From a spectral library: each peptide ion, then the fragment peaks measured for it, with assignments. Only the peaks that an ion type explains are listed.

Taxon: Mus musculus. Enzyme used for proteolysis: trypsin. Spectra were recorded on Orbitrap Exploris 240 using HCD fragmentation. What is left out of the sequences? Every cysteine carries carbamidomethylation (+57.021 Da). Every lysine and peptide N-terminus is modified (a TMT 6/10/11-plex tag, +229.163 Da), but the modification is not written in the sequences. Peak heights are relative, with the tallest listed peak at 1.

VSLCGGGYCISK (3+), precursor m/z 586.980
(133.043,0.148) = C(cam) immonium;
(136.076,0.774) = Y immonium;
(230.170,1.000) = intact tag;
(376.275,0.764) = y1;
(463.308,0.614) = y2;
(529.354,0.069) = b3;
(576.392,0.244) = y3;
(736.420,0.194) = y4;
(803.426,0.136) = b6;
(860.448,0.439) = b7;
(995.516,0.128) = y7-H2O
Reliability: 0.99

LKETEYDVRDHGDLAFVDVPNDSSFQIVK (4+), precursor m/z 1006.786
(120.080,0.221) = F immonium;
(212.102,0.117) = internal PN;
(230.169,0.136) = intact tag;
(276.133,0.062) = internal FQ;
(327.129,0.221) = internal PND;
(376.275,0.524) = y1;
(414.161,0.092) = internal PNDS;
(475.343,0.772) = y2;
(501.192,0.037) = internal PNDSS;
(588.427,0.503) = y3;
(669.369,0.180) = b7++;
(673.016,0.253) = b13+++;
(673.861,0.043) = y10-NH3++;
(682.373,0.146) = y10++;
(698.475,0.037) = y4-H2O;
(699.458,0.100) = y4-NH3;
(710.711,0.142) = b14+++;
(716.485,0.329) = y4;
(734.389,0.403) = b15+++;
(783.412,0.243) = b16+++;
(816.435,0.068) = b17+++;
(854.468,0.113) = b10++;
(854.777,0.777) = b18+++;
(863.553,0.199) = y5;
(922.997,0.040) = b11++;
(950.585,0.147) = y6;
(1000.512,0.039) = b13-NH3++;
(1009.021,0.283) = b13++;
(1037.616,0.123) = y7;
(1059.642,0.038) = b5;
(1065.562,0.076) = b14++;
(1101.080,0.195) = b15++;
(1152.643,0.083) = y8;
(1174.615,0.148) = b16++;
(1224.150,0.082) = b17++;
(1266.685,0.065) = y9;
(1272.657,0.065) = b18-H2O++;
(1273.157,0.114) = b18-NH3++;
(1281.662,1.000) = b18++;
(1331.196,0.199) = b19++;
(1337.732,0.259) = b7;
(1346.717,0.049) = y10-NH3;
(1363.739,0.328) = y10
Reliability: 0.99

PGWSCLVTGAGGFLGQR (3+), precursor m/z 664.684
(120.081,0.810) = F immonium;
(133.043,0.371) = C(cam) immonium;
(159.092,0.112) = W immonium;
(175.119,0.283) = y1;
(230.170,0.733) = intact tag;
(360.199,0.197) = y3;
(384.244,0.120) = b2;
(473.284,0.186) = y4;
(570.326,0.203) = b3;
(639.345,0.200) = b4-H2O;
(657.355,0.249) = b4;
(677.373,0.225) = y6;
(734.394,0.671) = y7;
(789.391,0.287) = a5;
(805.427,0.225) = y8;
(817.386,1.000) = b5;
(862.454,0.590) = y9;
(902.476,0.281) = a6;
(912.468,0.180) = b6-H2O;
(930.471,0.669) = b6;
(963.501,0.885) = y10;
(1029.540,0.148) = b7;
(1062.570,0.170) = y11
Reliability: 0.99

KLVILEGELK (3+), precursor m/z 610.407
(230.170,0.317) = intact tag;
(294.217,0.135) = b1++;
(350.760,0.486) = b2++;
(376.276,0.418) = y1;
(400.294,1.000) = b3++;
(456.836,0.653) = b4++;
(489.360,0.278) = y2;
(513.378,0.378) = b5++;
(577.900,0.324) = b6++;
(587.427,0.072) = b1;
(606.409,0.129) = b7++;
(618.401,0.086) = y3;
(670.930,0.128) = b8++;
(675.424,0.530) = y4;
(700.511,0.105) = b2;
(727.473,0.035) = b9++;
(786.457,0.061) = y5-H2O;
(799.581,0.143) = b3;
(804.467,0.365) = y5;
(912.665,0.109) = b4;
(917.550,0.354) = y6;
(1025.750,0.051) = b5;
(1030.634,0.267) = y7;
(1129.704,0.051) = y8;
(1154.796,0.040) = b6;
(1242.791,0.051) = y9;
(1340.863,0.055) = b8
Reliability: 0.99

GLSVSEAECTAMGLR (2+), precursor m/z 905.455
(112.087,0.129) = R-NH3 immonium;
(133.043,0.134) = C(cam) immonium;
(158.092,0.280) = y1-NH3;
(175.119,0.914) = y1;
(230.170,1.000) = intact tag;
(259.196,0.200) = a1;
(271.176,0.112) = y2-NH3;
(287.191,0.725) = b1;
(328.198,0.239) = y3-NH3;
(345.224,0.158) = y3;
(372.280,0.630) = a2;
(400.275,0.697) = b2;
(459.237,0.186) = y4-NH3;
(459.312,0.201) = a3;
(476.264,0.183) = y4;
(487.307,0.913) = b3;
(547.302,0.212) = y5;
(558.380,0.336) = a4;
(568.364,0.107) = b4-H2O;
(586.375,0.619) = b4;
(648.349,0.157) = y6;
(673.407,0.420) = b5;
(774.456,0.147) = a6;
(784.438,0.099) = b6-H2O;
(802.449,0.715) = b6;
(808.379,0.545) = y7;
(873.487,0.482) = b7;
(896.448,0.390) = prec-H2O++;
(937.421,0.169) = y8;
(974.538,0.100) = a8;
(1002.529,0.658) = b8;
(1008.458,0.692) = y9;
(1134.563,0.090) = a9;
(1137.501,0.278) = y10;
(1162.560,0.230) = b9;
(1224.533,0.930) = y11;
(1263.609,0.212) = b10;
(1316.637,0.119) = b11-H2O;
(1323.601,0.343) = y12;
(1334.644,0.275) = b11;
(1410.634,0.798) = y13;
(1465.684,0.104) = b12;
(1522.705,0.157) = b13;
(1523.715,0.330) = y14
Reliability: 0.99

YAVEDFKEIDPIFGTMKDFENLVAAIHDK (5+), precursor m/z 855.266
(110.071,0.283) = H immonium;
(120.081,0.130) = F immonium;
(230.170,0.172) = intact tag;
(314.684,0.508) = y3++;
(371.226,0.075) = y4++;
(376.275,0.311) = y1;
(393.234,0.042) = b1;
(406.744,0.049) = y5++;
(442.263,0.068) = y6++;
(464.270,0.043) = b2;
(491.302,0.449) = y2;
(491.797,0.026) = y7++;
(563.338,0.045) = b3;
(628.360,0.729) = y3;
(656.370,0.083) = b7++;
(692.380,0.040) = b4;
(720.891,0.131) = b8++;
(741.444,0.167) = y4;
(777.433,0.128) = b9++;
(807.407,0.179) = b5;
(812.482,0.155) = y5;
(834.946,1.000) = b10++;
(868.812,0.035) = y19+++;
(883.523,0.248) = y6;
(891.491,0.047) = b17+++;
(929.833,0.063) = b18+++;
(940.015,0.225) = b12++;
(978.854,0.037) = b19+++;
(982.587,0.059) = y7;
(1013.549,0.049) = b13++;
(1021.869,0.066) = b20+++;
(1042.059,0.036) = b14++;
(1059.884,0.293) = b21+++;
(1092.580,0.042) = b15++;
(1097.580,0.163) = b22+++;
(1130.601,0.096) = b23+++;
(1154.281,0.106) = b24+++;
(1177.961,0.078) = b25+++;
(1197.646,0.033) = y17++
Reliability: 0.99